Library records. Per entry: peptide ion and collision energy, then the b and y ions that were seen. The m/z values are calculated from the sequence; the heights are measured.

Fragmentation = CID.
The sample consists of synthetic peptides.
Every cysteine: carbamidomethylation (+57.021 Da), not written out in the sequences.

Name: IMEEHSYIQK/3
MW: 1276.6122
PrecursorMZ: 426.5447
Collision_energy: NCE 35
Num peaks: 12
147.11 2 y1+
245.13 11 b2+
320.64 3 b5++
374.17 2 b3+
388.26 6 y3+
452.73 5 y7++
517.25 100 y8++
551.32 2 y4+
566.26 1 b9++
582.77 77 y9++
638.35 4 y5+
775.41 1 y6+

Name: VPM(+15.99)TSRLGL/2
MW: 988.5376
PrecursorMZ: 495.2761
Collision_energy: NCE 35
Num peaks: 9
197.13 2 b2+
397.22 4 y7++
401.22 2 b7++
429.73 3 b8++
445.74 100 y8++
545.34 3 y5+
646.39 8 y6+
793.42 8 y7+
890.48 1 y8+

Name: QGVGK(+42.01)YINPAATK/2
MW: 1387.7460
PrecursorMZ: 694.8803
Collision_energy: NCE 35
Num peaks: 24
248.16 5 y2+
285.16 7 b3+
319.20 5 y3+
342.18 25 b4+
390.23 2 y4+
487.29 32 y5+
512.28 6 b5+
524.30 4 y9++
552.81 4 y10++
601.33 48 y6+
602.34 15 y11++
630.85 8 y12++
675.35 4 b6+
714.41 40 y7+
788.43 7 b7+
877.48 100 y8+
902.47 7 b8+
1047.58 5 y9+
1070.56 3 b10+
1104.60 24 y10+
1141.60 5 b11+
1203.67 2 y11+
1242.65 3 b12+
1260.69 1 y12+

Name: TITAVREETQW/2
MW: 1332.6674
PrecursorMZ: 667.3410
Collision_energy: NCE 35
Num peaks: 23
205.10 13 y1+
215.14 10 b2+
316.19 16 b3+
333.16 12 y2+
387.22 4 b4+
434.20 23 y3+
450.74 4 b8++
486.29 7 b5+
501.27 7 b9++
509.75 8 y8++
560.28 35 y9++
563.25 4 y4+
565.30 49 b10++
642.39 19 b6+
692.29 9 y5+
771.44 10 b7+
848.39 35 y6+
900.48 69 b8+
947.46 17 y7+
1001.53 49 b9+
1018.50 15 y8+
1119.54 52 y9+
1129.58 100 b10+

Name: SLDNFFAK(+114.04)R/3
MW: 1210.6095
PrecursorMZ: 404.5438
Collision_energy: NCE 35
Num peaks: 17
175.12 3 y1+
201.12 15 b2+
209.13 1 y2++
244.65 3 y3++
316.15 1 b3+
318.18 9 y4++
391.72 4 y5++
417.26 8 y2+
430.19 2 b4+
448.74 7 y6++
488.29 23 y3+
506.25 100 y7++
562.80 8 y8++
577.26 10 b5+
635.36 6 y4+
724.33 1 b6+
782.43 2 y5+